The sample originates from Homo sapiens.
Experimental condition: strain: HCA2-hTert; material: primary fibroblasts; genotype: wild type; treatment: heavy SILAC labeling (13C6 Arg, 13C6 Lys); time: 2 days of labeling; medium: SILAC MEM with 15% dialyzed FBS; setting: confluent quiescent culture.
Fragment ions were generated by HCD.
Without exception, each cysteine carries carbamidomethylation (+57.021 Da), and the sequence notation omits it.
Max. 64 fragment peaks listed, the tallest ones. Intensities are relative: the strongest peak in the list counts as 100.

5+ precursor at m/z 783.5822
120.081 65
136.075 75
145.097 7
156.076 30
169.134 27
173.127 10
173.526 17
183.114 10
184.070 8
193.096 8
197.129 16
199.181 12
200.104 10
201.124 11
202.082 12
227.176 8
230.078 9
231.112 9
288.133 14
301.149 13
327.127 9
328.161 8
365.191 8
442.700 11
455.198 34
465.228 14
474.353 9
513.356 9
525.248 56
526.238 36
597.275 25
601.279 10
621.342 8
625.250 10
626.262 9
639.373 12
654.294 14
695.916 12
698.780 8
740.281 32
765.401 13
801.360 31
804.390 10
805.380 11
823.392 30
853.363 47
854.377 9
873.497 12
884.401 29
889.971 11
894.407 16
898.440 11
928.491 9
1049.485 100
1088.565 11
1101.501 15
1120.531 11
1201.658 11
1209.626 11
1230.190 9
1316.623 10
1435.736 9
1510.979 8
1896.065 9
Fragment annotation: 156.076 = y1 +H, 328.161 = y3 +TA, 465.228 = y4 +H, 625.250 = y5 +C, 740.281 = y6 +D, 853.363 = y7 +L, 1049.485 = y9 +PV, 525.248 = y9++, 1120.531 = y10 +A, 230.078 = b2 +ND, 327.127 = b3 +P, 202.082 = a2, 169.134 = int. PV-CO, 173.127 = int. IS-CO, 183.114 = int. IS-H2O, 197.129 = int. PV, 199.181 = int. II-CO, 200.104 = int. AQ, 201.124 = int. IS, 227.176 = int. II, 301.149 = int. TAQ, 365.191 = int. LNH, 455.198 = int. PPME, 597.275 = int. PPMEAA, 120.081 = imm(F), 136.075 = imm(Y)
Ranked matches: {"NDPPMEAAGFTAQVIILNHPGQISAGYAPVLDCHTAH picked at isotope +1": 0.85}
Modifications: only the fixed ones
Bonds covered: 10 of 36
Precursor neutral mass: 3912.875 Da (M+1 peak)